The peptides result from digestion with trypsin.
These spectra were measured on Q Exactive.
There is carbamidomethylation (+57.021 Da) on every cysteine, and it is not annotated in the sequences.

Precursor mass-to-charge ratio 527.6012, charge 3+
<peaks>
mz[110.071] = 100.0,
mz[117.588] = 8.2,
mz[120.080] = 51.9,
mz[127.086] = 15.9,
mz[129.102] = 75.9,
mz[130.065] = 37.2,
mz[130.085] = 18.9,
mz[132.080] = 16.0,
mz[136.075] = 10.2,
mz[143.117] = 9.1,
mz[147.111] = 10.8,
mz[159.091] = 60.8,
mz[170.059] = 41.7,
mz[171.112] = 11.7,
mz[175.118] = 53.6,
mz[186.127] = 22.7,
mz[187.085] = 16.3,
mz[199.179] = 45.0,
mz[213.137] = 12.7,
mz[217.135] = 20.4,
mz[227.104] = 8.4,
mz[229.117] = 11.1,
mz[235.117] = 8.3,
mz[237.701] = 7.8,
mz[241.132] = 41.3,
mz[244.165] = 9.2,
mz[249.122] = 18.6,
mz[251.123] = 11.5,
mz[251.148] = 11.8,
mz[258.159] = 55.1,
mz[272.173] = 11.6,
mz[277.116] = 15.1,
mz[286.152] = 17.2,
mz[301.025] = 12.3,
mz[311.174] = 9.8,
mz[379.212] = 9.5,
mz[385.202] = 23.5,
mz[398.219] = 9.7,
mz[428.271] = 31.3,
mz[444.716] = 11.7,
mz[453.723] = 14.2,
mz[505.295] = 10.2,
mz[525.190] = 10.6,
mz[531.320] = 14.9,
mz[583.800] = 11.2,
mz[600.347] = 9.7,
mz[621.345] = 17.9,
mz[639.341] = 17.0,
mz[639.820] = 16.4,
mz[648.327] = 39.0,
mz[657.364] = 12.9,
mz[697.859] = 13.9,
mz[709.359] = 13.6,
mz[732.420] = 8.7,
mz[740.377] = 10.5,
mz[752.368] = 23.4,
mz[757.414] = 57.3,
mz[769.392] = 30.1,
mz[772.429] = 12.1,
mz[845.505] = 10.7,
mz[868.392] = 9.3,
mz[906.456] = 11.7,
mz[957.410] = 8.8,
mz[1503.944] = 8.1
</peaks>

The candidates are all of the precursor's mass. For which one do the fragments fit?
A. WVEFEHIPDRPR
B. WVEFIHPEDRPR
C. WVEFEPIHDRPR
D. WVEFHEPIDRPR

B
Looking at matched b and y ions, we get 7 for A, 11 for B, 7 for C and 7 for D.

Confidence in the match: 99%
Ion assignments: 110.071: imm. H, 120.080: imm. F, 159.091: imm. W, 175.118: y1, 227.104: PE internal, 229.117: VE internal, 235.117: HP internal, 249.122: EF-CO internal, 251.148: IH internal, 258.159: a2, 272.173: y2, 277.116: EF internal, 286.152: b2, 385.202: y6 2+, 398.219: FIH internal, 428.271: y3, 453.723: y7 2+, 583.800: y9 2+, 639.820: y10-NH3 2+, 648.327: y10 2+, 697.859: y11 2+, 752.368: y6-NH3, 769.392: y6, 906.456: y7